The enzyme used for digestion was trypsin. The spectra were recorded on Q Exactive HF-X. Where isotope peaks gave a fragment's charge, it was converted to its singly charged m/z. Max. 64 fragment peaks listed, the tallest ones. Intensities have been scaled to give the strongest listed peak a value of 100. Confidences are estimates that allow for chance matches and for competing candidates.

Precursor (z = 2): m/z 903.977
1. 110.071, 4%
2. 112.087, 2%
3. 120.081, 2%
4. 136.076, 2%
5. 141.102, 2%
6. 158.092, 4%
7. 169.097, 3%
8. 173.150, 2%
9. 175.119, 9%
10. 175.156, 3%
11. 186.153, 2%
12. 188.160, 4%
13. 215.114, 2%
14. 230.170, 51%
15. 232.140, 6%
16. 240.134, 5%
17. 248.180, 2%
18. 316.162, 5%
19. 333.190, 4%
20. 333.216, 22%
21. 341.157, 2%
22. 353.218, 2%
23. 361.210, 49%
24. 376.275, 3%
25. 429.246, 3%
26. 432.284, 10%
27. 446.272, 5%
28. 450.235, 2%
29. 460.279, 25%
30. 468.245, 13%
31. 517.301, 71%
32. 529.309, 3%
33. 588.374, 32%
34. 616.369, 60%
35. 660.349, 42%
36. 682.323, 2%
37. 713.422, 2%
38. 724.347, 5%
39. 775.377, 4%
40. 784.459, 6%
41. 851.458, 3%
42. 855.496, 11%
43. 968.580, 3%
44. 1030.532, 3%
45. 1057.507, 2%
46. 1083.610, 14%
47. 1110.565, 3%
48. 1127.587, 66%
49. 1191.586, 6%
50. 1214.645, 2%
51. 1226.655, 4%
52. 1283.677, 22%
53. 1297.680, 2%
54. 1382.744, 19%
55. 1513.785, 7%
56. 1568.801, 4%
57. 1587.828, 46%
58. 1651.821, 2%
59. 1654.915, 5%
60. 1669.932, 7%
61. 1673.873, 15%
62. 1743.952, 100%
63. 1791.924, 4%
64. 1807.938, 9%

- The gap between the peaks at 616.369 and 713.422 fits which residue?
  Taking the difference yields 97.053, in agreement with proline (P), residue mass 97.053.

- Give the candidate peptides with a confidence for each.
  (tmt)-MVGVPAALDMM(ox)LTGR [probable, 85%]; or (tmt)-MVGVPAALDM(ox)MLTGR [unlikely, 10%]
Same sequence; the site is what is uncertain.

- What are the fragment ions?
  112.087 immonium R-NH3
158.092 y_1-NH3
175.119 y_1
215.114 y_2-NH3
230.170 intact tag
232.140 y_2
240.134 int(PAA)
316.162 y_3-NH3
333.190 y_3
333.216 a_1
353.218 int(VGVP)
361.210 b_1
429.246 y_4-NH3
432.284 a_2
446.272 y_4
460.279 b_2
468.245 int(PAALD)
517.301 b_3
529.309 y_5-CH4SO
588.374 a_4
616.369 b_4
660.349 y_6-CH4SO
713.422 b_5
724.347 y_6
775.377 y_7-CH4SO
784.459 b_6
855.496 b_7
968.580 b_8
1030.532 y_10-CH4SO
1083.610 b_9
1127.587 y_11-CH4SO
1191.586 y_11
1214.645 b_10
1226.655 y_12-CH4SO
1283.677 y_13-CH4SO
1297.680 b_11-CH4SO
1382.744 y_14-CH4SO

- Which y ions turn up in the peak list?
  y1, y2, y3, y4, y6 and y11.

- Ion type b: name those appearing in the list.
  b1, b2, b3, b4, b5, b6, b7, b8, b9 and b10.

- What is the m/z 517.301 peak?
  m/z 517.301 is identified as b_3, representing the first 3 residues (MVG), charge 1+.

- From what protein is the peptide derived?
  Trifunctional enzyme subunit alpha, mitochondrial (HADHA, P40939), residues 191 to 205.